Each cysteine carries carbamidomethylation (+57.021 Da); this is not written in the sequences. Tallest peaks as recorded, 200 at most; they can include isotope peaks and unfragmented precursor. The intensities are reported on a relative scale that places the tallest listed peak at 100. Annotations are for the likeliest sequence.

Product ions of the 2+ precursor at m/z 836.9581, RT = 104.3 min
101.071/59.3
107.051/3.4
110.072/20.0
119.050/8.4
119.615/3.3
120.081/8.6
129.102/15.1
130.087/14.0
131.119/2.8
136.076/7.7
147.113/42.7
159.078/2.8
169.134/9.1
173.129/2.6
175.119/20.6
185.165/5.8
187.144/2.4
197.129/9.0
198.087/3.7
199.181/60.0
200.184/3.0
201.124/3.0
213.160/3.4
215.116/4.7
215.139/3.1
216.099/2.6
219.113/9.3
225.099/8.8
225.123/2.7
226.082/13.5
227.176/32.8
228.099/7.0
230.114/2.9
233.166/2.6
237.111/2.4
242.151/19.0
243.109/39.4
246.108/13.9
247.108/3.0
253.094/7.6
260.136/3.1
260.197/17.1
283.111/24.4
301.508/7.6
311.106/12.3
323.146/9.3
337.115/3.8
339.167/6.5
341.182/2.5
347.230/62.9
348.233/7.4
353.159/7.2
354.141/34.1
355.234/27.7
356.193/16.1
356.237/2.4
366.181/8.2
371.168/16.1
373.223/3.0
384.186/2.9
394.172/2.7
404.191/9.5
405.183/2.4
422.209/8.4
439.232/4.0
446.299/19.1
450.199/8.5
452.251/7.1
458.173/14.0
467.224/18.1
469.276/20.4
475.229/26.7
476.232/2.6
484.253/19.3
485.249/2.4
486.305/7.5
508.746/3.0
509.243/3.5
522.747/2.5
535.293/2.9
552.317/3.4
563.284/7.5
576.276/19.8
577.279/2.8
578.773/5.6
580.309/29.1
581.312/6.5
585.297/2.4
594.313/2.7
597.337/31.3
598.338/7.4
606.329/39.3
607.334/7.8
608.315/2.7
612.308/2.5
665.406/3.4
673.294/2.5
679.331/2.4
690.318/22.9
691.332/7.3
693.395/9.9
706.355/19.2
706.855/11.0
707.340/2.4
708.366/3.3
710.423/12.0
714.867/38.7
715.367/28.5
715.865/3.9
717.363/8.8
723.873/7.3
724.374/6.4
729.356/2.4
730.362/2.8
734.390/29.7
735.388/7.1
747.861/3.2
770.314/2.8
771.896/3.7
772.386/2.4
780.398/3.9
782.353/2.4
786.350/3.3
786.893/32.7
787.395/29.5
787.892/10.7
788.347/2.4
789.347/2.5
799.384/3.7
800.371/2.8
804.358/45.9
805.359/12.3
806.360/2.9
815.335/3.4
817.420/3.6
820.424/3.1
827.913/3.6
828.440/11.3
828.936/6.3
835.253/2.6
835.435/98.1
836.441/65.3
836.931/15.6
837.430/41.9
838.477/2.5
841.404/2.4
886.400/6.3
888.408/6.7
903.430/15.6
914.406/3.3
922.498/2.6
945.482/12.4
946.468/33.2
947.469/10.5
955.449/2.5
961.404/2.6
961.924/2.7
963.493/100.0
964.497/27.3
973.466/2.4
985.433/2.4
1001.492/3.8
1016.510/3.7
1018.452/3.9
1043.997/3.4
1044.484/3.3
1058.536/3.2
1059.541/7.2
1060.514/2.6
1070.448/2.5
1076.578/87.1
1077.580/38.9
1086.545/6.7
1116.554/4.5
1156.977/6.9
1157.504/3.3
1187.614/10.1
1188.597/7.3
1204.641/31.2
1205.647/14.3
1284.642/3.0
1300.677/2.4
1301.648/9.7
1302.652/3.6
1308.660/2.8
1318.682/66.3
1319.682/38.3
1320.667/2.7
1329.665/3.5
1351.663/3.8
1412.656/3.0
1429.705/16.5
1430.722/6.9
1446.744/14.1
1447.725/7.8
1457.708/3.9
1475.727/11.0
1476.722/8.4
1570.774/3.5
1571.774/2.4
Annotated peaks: 963.493 y8, 1076.578 y9, 1318.682 y11, 347.230 y3, 199.181 a2, 101.071 imm Q, 147.113 y1, 243.109 int(QN), 606.329 y5, 1077.580 y9 isotope, 714.867 y12-H2O²⁺, 1319.682 y11 isotope, 946.468 y8-NH3, 227.176 b2, 597.337 b5, 1204.641 y10, 734.390 y6, 580.309 b5-NH3, 715.367 y12-H2O²⁺ isotope, 355.234 b3, 964.497 y8 isotope, 469.276 b4, 484.253 int(LQNQ), 446.299 y4, 242.151 int(LQ), 260.197 y2, 1429.705 y12-NH3, 356.193 int(LQN), 371.168 int(QNQ), 129.102 y1-H2O, 1205.647 y10 isotope, 1446.744 y12, 130.087 y1-NH3, 945.482 y8-H2O, 710.423 b6, 828.440 p-NH3²⁺, 947.469 y8-NH3 isotope, 1187.614 y10-NH3, 693.395 b6-NH3, 1301.648 y11-NH3, 717.363 y6-NH3, 607.334 y5 isotope, 348.233 y3 isotope, 598.338 b5 isotope, 723.873 y12²⁺, 452.251 b4-NH3, 735.388 y6 isotope, 581.312 b5-NH3 isotope, 724.374 y12²⁺ isotope, 828.936 p-NH3²⁺ isotope, 215.116 int(QN-CO), 715.865 y12-H2O²⁺ 2nd isotope, 771.896 y13-NH3²⁺, 817.420 y7-H2O, 1302.652 y11-NH3 isotope, 200.184 a2 isotope, 201.124 int(SL), 230.114 int(QT), 594.313 y10-NH3²⁺, 173.129 int(SL-CO), 922.498 b8-NH3, 356.237 b3 isotope, 1300.677 y11-H2O
Putative peptide: LLQNQLQTQCVSLK
Confidence in the match: confident, 99%
Precursor error: +2.3 ppm | Share of listed intensity explained: 54% | From protein: Uveal autoantigen with coiled-coil domains and ankyrin repeats (UACA, A0A8V0Z5Q3) | Organism: Gallus gallus | Neutral mass: 1671.902 Da | Residues the ladder does not order: Q7-T8

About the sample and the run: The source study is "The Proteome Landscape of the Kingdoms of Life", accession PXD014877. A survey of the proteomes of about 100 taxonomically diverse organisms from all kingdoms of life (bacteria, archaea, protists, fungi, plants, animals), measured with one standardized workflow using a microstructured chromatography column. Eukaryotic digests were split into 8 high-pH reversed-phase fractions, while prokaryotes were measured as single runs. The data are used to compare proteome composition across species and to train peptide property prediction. Conditions of this sample: organism: Gallus gallus; fraction: high-pH fraction 7. The digest was prepared with trypsin. Fragmentation: HCD; instrument: Q Exactive.